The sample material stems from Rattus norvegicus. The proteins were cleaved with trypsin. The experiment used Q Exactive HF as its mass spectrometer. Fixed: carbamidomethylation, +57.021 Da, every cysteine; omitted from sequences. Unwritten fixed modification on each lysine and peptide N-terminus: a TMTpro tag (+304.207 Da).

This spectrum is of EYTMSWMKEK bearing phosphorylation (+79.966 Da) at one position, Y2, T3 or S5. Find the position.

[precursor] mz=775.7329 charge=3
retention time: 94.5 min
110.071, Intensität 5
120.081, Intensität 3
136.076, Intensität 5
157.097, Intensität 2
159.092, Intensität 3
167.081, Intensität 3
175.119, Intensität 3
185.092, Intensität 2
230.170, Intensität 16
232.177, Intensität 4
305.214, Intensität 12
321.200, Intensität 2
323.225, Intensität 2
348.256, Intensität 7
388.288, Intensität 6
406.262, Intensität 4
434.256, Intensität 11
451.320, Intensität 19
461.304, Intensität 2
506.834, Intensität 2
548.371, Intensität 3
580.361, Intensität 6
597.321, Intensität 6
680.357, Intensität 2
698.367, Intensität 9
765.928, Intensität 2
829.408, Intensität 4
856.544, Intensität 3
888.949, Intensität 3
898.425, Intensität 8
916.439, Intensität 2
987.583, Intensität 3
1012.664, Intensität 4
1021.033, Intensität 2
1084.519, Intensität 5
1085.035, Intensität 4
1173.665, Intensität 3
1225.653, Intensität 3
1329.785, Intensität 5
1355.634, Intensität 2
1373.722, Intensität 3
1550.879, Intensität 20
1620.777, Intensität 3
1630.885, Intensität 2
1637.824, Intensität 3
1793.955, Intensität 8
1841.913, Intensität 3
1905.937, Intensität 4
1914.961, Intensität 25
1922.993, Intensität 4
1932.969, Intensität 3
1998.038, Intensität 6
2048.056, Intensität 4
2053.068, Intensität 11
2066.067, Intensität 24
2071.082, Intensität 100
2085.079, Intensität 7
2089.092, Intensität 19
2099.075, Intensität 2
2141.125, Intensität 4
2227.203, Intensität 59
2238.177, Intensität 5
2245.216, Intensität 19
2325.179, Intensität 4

S5 is the site: EYTMS[Phospho]WMKEK. Fits S5, not T3: b3 at 698.367 and b4 at 829.408. Evidence: b2 at 597.321, b3 at 698.367 and b4 at 829.408. Fits S5. Does not fit Y2.

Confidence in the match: almost certain
Ions assigned: 451.320 y1; 305.214 cleaved tag; 434.256 b1; 698.367 b3; 898.425 b5-H3PO4; 1793.955 y9-H3PO4; 597.321 b2; 580.361 y2; 136.076 immonium Y; 1329.785 y5; 1012.664 y3; 829.408 b4; 2325.179 parent; 406.262 a1; 159.092 immonium W; 888.949 b9-H3PO4++; 680.357 b3-H2O; 506.834 y3++; 1630.885 y8-H3PO4